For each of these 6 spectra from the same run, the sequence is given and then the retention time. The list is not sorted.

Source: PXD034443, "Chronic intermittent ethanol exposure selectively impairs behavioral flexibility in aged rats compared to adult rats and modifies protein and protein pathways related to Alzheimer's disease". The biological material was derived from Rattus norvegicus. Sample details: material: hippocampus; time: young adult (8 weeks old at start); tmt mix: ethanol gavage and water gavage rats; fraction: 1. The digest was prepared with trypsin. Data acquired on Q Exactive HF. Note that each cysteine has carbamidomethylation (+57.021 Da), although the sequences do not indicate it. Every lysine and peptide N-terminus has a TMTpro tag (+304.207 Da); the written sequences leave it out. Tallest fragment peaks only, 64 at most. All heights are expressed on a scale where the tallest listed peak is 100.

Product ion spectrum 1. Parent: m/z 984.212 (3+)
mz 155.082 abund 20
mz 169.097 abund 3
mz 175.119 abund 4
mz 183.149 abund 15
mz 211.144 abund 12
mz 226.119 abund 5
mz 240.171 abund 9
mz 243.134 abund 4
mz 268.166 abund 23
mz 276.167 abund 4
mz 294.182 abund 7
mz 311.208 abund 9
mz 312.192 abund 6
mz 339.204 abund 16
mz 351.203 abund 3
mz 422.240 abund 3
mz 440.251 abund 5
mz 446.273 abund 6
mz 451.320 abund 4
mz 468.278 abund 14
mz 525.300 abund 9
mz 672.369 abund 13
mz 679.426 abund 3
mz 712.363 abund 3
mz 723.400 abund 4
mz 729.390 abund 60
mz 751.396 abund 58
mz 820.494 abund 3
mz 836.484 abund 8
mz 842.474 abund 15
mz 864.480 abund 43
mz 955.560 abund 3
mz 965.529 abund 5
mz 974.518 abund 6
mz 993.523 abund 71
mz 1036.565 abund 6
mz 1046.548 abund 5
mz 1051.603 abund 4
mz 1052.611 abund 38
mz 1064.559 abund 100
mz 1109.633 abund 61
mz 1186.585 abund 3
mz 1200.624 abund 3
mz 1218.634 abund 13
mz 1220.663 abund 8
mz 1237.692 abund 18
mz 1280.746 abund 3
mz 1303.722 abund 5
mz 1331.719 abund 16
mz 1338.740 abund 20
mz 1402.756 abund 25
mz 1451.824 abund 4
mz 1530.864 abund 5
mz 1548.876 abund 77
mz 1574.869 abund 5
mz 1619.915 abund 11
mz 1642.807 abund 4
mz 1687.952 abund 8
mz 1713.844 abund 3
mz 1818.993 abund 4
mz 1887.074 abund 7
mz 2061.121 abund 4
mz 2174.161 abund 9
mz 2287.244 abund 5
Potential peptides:
  YGPEIEAPGLAPLTQGPLLGPEAVTR 99%
Peak annotations: internal GP (155.082), internal AP (169.097), y1 (175.119), internal PL-CO (183.149), internal PL (211.144), internal APG (226.119), internal EI (243.134), internal PGL (268.166), y2 (276.167), internal PLT-H2O (294.182), internal PLT (312.192), internal APGL (339.204), internal PLTQ (440.251), y4 (446.273), b1 (468.278), b2 (525.300), y6 (672.369), y7-NH3 (712.363), a4 (723.400), y7 (729.390), b4 (751.396), a5 (836.484), y8 (842.474), b5 (864.480), y9 (955.560), a6 (965.529), b6 (993.523), a7 (1036.565), b7-H2O (1046.548), y10 (1052.611), b7 (1064.559), y11 (1109.633), b9-H2O (1200.624), b9 (1218.634), y12-NH3 (1220.663), y12 (1237.692), a10 (1303.722), b10 (1331.719), y13 (1338.740), b11 (1402.756), y14 (1451.824), y15-H2O (1530.864), y15 (1548.876), y16 (1619.915), y19 (1887.074)
tR = 104.3 min

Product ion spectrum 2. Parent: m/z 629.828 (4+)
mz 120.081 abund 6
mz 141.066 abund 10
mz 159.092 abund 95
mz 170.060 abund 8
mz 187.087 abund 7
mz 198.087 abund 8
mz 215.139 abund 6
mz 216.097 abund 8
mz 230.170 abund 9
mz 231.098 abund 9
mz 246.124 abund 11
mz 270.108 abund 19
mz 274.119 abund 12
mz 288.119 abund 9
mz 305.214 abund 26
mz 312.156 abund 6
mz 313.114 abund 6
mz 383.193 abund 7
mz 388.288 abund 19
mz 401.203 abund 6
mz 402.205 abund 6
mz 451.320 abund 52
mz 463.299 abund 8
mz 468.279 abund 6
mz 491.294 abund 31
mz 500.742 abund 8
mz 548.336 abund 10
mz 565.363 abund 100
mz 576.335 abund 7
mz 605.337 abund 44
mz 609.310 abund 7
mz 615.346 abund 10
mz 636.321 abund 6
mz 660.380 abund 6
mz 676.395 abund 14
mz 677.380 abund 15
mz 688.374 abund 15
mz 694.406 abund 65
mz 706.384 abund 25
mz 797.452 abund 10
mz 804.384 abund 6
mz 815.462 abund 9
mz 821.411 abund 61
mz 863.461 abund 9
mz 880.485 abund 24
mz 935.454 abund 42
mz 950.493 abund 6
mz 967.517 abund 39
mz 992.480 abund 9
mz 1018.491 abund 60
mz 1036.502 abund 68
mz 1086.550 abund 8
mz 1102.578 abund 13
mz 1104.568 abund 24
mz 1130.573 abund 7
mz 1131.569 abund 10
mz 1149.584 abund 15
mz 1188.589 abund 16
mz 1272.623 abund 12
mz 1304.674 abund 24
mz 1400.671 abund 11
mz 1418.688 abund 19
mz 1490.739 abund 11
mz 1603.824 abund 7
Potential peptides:
  WNTDNTLGTEISWENK 99%
Peak annotations: Imm-W (159.092), internal NT-H2O (198.087), internal TL (215.139), internal NT (216.097), internal TE (231.098), internal SW-CO (246.124), internal GTE-H2O (270.108), internal SW (274.119), internal GTE (288.119), whole tag (305.214), internal LGTE (401.203), y1 (451.320), a1 (463.299), b1 (491.294), y2-NH3 (548.336), y2 (565.363), b2 (605.337), y3-H2O (676.395), y3-NH3 (677.380), b3-H2O (688.374), y3 (694.406), b3 (706.384), b4-NH3 (804.384), b4 (821.411), y4-NH3 (863.461), y4 (880.485), b5 (935.454), y5-NH3 (950.493), y5 (967.517), b6-H2O (1018.491), b6 (1036.502), b7-H2O (1131.569), b7 (1149.584), b8-H2O (1188.589), b10-H2O (1418.688)
tR = 92.1 min

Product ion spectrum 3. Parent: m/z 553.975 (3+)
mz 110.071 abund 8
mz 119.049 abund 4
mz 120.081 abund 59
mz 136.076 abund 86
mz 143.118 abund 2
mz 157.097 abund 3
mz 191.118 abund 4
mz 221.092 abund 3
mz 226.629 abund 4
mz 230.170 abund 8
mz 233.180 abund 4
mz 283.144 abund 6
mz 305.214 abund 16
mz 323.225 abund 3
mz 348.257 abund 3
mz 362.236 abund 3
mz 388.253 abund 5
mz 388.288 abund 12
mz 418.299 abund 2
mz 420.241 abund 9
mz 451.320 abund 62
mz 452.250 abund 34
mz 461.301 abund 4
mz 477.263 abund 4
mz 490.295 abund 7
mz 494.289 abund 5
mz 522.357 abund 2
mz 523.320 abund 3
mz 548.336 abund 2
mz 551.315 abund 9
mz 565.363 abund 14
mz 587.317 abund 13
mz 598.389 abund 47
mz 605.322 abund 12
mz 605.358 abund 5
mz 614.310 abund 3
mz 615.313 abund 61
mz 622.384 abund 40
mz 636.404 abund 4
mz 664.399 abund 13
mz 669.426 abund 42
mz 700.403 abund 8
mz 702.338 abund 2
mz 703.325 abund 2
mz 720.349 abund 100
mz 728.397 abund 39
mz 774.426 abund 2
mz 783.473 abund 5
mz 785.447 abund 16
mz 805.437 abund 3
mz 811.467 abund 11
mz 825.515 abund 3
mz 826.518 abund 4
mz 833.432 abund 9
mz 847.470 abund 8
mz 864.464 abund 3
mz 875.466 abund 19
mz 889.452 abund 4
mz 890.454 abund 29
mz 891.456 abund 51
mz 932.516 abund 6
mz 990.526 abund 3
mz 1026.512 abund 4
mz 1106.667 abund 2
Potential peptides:
  M(ox)YLFYGNK 99%
Peak annotations: Imm-F (120.081), Imm-Y (136.076), internal YG (221.092), whole tag (305.214), y1 (451.320), b1 (452.250), y2-NH3 (548.336), b2-CH4SO (551.315), y2 (565.363), a2 (587.317), y3-NH3 (605.358), b2 (615.313), y3 (622.384), b3-CH4SO (664.399), a3 (700.403), b3 (728.397), y4 (785.447), b4-CH4SO (811.467), a4 (847.470), b4 (875.466), y5 (932.516)
tR = 76.2 min

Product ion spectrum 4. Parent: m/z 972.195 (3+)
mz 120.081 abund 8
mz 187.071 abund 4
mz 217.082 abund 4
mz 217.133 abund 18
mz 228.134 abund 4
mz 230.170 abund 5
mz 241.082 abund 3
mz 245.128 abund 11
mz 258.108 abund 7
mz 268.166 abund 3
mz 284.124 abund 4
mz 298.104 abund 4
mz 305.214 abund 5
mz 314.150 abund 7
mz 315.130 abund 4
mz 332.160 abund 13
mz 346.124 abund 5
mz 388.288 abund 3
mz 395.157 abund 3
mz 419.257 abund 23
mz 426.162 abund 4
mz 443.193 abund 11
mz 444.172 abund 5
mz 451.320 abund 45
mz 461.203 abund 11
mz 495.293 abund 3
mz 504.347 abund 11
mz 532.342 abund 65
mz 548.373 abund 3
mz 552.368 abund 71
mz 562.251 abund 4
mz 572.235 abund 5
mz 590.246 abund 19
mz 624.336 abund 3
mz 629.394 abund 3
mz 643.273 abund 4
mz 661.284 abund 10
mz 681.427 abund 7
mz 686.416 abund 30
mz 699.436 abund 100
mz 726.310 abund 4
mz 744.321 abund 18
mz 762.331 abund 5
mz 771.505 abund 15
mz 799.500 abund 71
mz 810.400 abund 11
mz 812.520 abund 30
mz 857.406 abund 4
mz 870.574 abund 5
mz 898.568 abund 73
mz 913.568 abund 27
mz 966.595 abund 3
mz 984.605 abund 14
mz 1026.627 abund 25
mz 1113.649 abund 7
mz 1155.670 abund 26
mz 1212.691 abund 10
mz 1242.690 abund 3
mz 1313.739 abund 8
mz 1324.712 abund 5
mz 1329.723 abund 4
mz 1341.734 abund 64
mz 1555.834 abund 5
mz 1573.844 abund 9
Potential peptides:
  NLPGLVQEGEPFSEEATLFTK 99%
Peak annotations: Imm-F (120.081), internal EG (187.071), internal SE (217.082), internal PF-CO (217.133), internal VQ (228.134), internal PF (245.128), internal QE (258.108), internal LPG (268.166), internal GEP (284.124), whole tag (305.214), internal PFS-H2O (314.150), internal QEG (315.130), internal PFS (332.160), internal SEE (346.124), b1 (419.257), internal QEGE (444.172), y1 (451.320), internal EPFS (461.203), internal PGLVQ (495.293), a2 (504.347), b2 (532.342), y2 (552.368), internal PFSEE (590.246), internal PGLVQE (624.336), b3 (629.394), internal PFSEEA (661.284), y3-H2O (681.427), b4 (686.416), y3 (699.436), a5 (771.505), b5 (799.500), y4 (812.520), a6 (870.574), b6 (898.568), y5 (913.568), y6-H2O (966.595), y6 (984.605), b7 (1026.627), y7 (1113.649), b8 (1155.670), b9 (1212.691), y8 (1242.690), a10 (1313.739), b10-NH3 (1324.712), y9 (1329.723), b10 (1341.734), y11-H2O (1555.834), y11 (1573.844)
tR = 103.8 min

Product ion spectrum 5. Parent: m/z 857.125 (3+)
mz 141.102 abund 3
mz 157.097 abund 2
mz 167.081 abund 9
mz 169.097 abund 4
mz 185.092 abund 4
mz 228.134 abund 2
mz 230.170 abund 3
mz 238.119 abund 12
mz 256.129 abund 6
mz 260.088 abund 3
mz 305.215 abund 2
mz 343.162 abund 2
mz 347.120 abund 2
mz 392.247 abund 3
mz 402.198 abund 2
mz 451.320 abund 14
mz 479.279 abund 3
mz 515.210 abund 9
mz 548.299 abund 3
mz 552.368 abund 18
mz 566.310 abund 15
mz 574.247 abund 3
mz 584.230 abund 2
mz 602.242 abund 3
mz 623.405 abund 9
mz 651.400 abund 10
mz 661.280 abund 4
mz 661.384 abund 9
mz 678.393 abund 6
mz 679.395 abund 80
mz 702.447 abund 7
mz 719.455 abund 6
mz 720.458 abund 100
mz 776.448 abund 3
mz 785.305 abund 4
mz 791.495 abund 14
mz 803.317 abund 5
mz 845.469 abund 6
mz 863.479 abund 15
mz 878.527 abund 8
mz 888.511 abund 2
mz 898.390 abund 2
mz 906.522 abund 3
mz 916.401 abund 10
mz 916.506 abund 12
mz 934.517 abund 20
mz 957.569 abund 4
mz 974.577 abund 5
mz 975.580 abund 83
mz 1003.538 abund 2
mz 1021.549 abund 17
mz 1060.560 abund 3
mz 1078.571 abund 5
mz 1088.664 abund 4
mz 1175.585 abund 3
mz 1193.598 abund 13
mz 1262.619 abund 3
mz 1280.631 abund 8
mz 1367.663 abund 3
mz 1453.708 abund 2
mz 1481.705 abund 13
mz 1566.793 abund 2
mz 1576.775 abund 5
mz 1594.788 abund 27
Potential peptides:
  SSSLPSASGDSSNLPSAPATK 99%
Peak annotations: internal AP-CO (141.102), internal PS-CO (157.097), internal PS-H2O (167.081), internal AP (169.097), internal PS (185.092), internal NL (228.134), internal PSA-H2O (238.119), internal PSA (256.129), internal SGD (260.088), whole tag (305.215), internal PSAS (343.162), internal SGDS (347.120), b1 (392.247), internal SSNL (402.198), y1 (451.320), b2 (479.279), internal PSASGD (515.210), b3-H2O (548.299), y2 (552.368), b3 (566.310), y3 (623.405), a4 (651.400), b4-H2O (661.384), b4 (679.395), y4-H2O (702.447), y4 (720.458), b5 (776.448), y5 (791.495), b6-H2O (845.469), b6 (863.479), y6 (878.527), a7 (906.522), b7-H2O (916.506), b7 (934.517), y7-H2O (957.569), y7 (975.580), b8-H2O (1003.538), b8 (1021.549), b9-H2O (1060.560), b9 (1078.571), y8 (1088.664), b10-H2O (1175.585), b10 (1193.598), b11-H2O (1262.619), b11 (1280.631), b12 (1367.663), a13 (1453.708), b13 (1481.705), a14 (1566.793), b14-H2O (1576.775), b14 (1594.788)
tR = 66.2 min

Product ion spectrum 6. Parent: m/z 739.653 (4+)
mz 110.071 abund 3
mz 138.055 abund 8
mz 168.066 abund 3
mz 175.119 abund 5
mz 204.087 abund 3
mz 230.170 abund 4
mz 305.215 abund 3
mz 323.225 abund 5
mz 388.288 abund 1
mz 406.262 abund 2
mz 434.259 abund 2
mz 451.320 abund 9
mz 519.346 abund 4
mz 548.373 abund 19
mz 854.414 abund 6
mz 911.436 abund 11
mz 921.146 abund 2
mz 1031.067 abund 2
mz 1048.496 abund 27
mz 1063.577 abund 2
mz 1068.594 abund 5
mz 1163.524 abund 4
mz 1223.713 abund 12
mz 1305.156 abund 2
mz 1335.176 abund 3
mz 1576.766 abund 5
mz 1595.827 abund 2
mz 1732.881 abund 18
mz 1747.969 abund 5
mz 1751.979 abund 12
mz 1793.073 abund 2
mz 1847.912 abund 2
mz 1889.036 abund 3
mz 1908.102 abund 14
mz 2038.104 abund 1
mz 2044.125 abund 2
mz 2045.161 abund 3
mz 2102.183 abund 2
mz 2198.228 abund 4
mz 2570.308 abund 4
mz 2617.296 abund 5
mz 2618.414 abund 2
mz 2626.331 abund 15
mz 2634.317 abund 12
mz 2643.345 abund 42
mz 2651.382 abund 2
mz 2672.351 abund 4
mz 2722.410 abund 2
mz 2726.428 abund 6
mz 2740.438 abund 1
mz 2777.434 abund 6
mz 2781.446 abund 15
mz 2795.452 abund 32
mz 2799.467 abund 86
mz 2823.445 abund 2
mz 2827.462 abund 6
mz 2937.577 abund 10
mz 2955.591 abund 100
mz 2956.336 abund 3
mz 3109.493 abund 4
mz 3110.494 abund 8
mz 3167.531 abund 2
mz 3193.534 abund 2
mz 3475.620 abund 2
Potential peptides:
  EKLEDHKDHGPQYQYR 99%
Peak annotations: Imm-H (110.071), y1 (175.119), whole tag (305.215), a1 (406.262), b1 (434.259), y6 (854.414), y7 (911.436), y8 (1048.496), y9 (1163.524), b5 (1223.713), y10 (1595.827), y11 (1732.881), b7 (1793.073), y12 (1847.912), b8 (1908.102), b9 (2045.161), b10 (2102.183), b14 (2618.414), p (2955.591)
tR = 35.9 min